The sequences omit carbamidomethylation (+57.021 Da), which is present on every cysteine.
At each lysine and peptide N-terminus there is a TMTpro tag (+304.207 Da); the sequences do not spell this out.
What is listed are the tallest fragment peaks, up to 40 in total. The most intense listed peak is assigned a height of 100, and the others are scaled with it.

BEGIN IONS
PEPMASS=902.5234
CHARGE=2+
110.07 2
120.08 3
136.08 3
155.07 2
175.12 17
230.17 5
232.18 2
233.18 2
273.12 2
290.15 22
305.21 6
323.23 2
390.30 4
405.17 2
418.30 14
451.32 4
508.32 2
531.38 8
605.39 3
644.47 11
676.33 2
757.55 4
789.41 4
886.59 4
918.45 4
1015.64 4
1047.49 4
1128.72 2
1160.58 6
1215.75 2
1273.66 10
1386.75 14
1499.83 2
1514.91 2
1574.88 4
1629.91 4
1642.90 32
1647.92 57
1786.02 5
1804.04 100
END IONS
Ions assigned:
mz,ion
175.12,y1
273.12,y2-NH3
290.15,y2
305.21,whole tag
390.30,a1
405.17,y3
418.30,b1
531.38,b2
644.47,b3
676.33,y6
757.55,b4
789.41,y7
886.59,b5
918.45,y8
1015.64,b6
1047.49,y9
1128.72,b7
1160.58,y10
1215.75,b8
1273.66,y11
1386.75,y12
1514.91,b11
1804.04,precursor
Best match: LLLLEELSLADN[+0.9840]R
ID confidence: 99%
Other candidates: none close
Mods: deamidation on N12
Chemical formula: C74[13C]7H139N17[15N]2O26
Calculated monoisotopic mass: 1803.0314 Da
Bond coverage: 11 of 12
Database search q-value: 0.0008
Protein: Mimecan (OGN, A0A9F2N9E9)
Taxon: Python bivittatus
Stretches of unproven order: L9-A10

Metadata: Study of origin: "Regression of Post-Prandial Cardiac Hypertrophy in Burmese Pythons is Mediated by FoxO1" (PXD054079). The sample material stems from Python bivittatus. Sample details: material: heart ventricle tissue; mixed: pooled feeding timepoints (TMT multiplex). The protease used was trypsin. The spectra were recorded on Q Exactive HF-X. Charge deconvolution was applied to those fragments whose charge was readable.